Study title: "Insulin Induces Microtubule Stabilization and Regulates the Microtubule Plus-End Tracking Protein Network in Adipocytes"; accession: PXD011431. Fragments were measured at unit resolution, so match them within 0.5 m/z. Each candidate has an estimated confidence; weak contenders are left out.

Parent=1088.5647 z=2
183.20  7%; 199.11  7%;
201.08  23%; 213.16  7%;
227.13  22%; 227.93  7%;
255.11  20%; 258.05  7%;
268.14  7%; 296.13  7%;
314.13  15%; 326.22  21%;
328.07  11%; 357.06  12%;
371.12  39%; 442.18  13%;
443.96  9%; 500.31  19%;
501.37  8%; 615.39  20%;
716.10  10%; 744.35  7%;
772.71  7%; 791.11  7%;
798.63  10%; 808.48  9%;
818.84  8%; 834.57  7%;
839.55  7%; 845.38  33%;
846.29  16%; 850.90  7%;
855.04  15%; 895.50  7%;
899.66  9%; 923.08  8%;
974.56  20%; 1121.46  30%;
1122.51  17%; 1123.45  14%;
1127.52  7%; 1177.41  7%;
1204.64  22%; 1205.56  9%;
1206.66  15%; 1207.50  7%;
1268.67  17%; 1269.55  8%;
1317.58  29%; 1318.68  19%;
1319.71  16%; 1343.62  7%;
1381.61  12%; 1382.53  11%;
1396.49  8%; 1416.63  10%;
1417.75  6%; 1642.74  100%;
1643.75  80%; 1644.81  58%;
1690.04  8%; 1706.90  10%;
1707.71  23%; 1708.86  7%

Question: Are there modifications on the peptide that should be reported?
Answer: The answer is yes: oxidation on M10.

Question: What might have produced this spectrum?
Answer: AELGVPEVLM(ox)FETEDLVLR
Confidence in the match: firm, 99%

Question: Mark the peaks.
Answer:
| m/z | ion |
|---|---|
| 500.31 | y4+ |
| 615.39 | y5+ |
| 744.35 | y6+ |
| 845.38 | y7+ |
| 974.56 | y8+ |
| 1121.46 | y9+ |
| 1268.67 | y10+ |
| 1381.61 | y11+ |
| 1706.90 | y14+ |
| 201.08 | b2+ |
| 314.13 | b3+ |
| 371.12 | b4+ |
| 923.08 | y16-H2O++ |
| 183.20 | b2-H2O+ |
| 296.13 | b3-H2O+ |
| 442.18 | a5+ |
| 501.37 | y4+ iso1 |
| 846.29 | y7+ iso1 |
| 1122.51 | y9+ iso1 |
| 1269.55 | y10+ iso1 |
| 1382.53 | y11+ iso1 |

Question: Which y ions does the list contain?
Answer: y4, y5, y6, y7, y8, y9, y10, y11 and y14.

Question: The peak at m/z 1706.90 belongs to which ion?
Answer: m/z 1706.90 is due to y14+, that is, the last 14 residues (PEVLMFETEDLVLR), charge 1+.

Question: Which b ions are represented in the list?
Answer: b2, b3 and b4.